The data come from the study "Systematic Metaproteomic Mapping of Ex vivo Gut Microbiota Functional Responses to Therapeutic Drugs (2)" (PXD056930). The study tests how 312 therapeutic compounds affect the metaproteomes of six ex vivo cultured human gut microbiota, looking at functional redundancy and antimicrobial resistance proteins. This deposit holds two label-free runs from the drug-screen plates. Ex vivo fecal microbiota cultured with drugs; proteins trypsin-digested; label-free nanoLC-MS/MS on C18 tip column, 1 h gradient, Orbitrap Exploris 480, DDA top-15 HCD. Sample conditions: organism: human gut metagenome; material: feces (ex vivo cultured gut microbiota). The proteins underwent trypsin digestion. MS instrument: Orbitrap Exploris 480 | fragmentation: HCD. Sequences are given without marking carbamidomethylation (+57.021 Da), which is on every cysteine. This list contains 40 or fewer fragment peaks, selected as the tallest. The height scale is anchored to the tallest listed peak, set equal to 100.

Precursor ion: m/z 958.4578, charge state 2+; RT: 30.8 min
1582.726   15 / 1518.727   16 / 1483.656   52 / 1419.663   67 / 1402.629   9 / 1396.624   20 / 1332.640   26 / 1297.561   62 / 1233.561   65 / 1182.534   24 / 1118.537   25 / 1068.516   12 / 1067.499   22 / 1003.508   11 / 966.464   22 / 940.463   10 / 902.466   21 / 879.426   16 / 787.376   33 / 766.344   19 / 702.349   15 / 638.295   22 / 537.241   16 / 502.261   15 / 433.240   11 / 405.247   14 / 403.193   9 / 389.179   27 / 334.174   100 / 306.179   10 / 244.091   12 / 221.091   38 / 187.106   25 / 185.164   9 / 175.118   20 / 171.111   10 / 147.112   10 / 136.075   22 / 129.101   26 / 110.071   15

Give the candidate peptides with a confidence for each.
1. YGIVSVDDTSLQTSQM[+15.9949]R: 99%

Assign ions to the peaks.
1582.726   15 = y14 / 1518.727   16 = y14-CH4SO / 1483.656   52 = y13 / 1419.663   67 = y13-CH4SO / 1402.629   9 = ? / 1396.624   20 = y12 / 1332.640   26 = ? / 1297.561   62 = y11 / 1233.561   65 = y11-CH4SO / 1182.534   24 = y10 / 1118.537   25 = y10-CH4SO / 1068.516   12 = ? / 1067.499   22 = y9 / 1003.508   11 = y9-CH4SO / 966.464   22 = y8 / 940.463   10 = ? / 902.466   21 = y8-CH4SO / 879.426   16 = y7 / 787.376   33 = ? / 766.344   19 = y6 / 702.349   15 = y6-CH4SO / 638.295   22 = ? / 537.241   16 = y4 / 502.261   15 = b5-H2O / 433.240   11 = b4 / 405.247   14 = a4 / 403.193   9 = ? / 389.179   27 = ? / 334.174   100 = b3 / 306.179   10 = a3 / 244.091   12 = ? / 221.091   38 = b2 / 187.106   25 = int(VS) / 185.164   9 = ? / 175.118   20 = y1 / 171.111   10 = int(GI) / 147.112   10 = ? / 136.075   22 = immonium Y / 129.101   26 = ? / 110.071   15 = ?

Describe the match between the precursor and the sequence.
Theoretical m/z 958.4569; mass error +0.9 ppm.

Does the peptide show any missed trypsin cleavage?
It has none.

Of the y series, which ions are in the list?
y1, y4, y6, y7, y8, y9, y10, y11, y12, y13 and y14.

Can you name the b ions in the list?
b2, b3 and b4.